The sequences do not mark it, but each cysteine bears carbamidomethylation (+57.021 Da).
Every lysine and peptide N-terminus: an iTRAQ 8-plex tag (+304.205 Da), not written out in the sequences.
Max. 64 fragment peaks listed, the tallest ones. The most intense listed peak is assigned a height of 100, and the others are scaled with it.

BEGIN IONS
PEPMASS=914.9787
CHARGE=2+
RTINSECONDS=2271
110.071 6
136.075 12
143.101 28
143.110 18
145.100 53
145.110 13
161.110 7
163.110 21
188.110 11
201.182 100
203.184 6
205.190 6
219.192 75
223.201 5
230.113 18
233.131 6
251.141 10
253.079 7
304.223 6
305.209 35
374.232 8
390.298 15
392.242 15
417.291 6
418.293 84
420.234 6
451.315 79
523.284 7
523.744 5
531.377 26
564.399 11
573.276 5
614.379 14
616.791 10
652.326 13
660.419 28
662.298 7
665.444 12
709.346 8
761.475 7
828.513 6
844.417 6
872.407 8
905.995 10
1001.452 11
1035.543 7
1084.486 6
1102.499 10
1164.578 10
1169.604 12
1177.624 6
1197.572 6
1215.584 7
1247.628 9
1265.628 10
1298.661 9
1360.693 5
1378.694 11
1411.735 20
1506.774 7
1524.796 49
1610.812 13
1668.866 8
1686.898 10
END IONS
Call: SMEGYETLYK
Conf.: 99%
Modified residues: only the fixed ones; Elemental formula: C68[13C]14H129N17[15N]2O25S; Calculated mass: 1827.9538 Da; Mass error: -6.0 ppm; Explained intensity: 23%
Matched peaks: 136.075 imm. Y, 305.209 tag ion, 392.242 b1, 451.315 y1, 523.284 b2, 614.379 y2, 652.326 b3, 709.346 b4, 828.513 y4, 844.417 a5, 872.407 b5, 1001.452 b6, 1084.486 b7-H2O, 1102.499 b7, 1177.624 y7, 1197.572 b8-H2O, 1215.584 b8
Probable co-eluting peptide: ILETCNETIK (2+), giving 531.377 b2, 564.399 y2, 660.419 b3, 665.444 y3, 1035.543 b6, 1164.578 b7, 1169.604 y7, 1265.628 b8, 1411.735 y9

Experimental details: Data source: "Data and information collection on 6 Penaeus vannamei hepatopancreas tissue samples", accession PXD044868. The sample comes from Penaeus vannamei. Recorded for this sample: material: hepatopancreas; treatment: white spot syndrome virus infection; time: 12 h post infection. Enzyme used for proteolysis: trypsin. These spectra were measured on Q Exactive HF.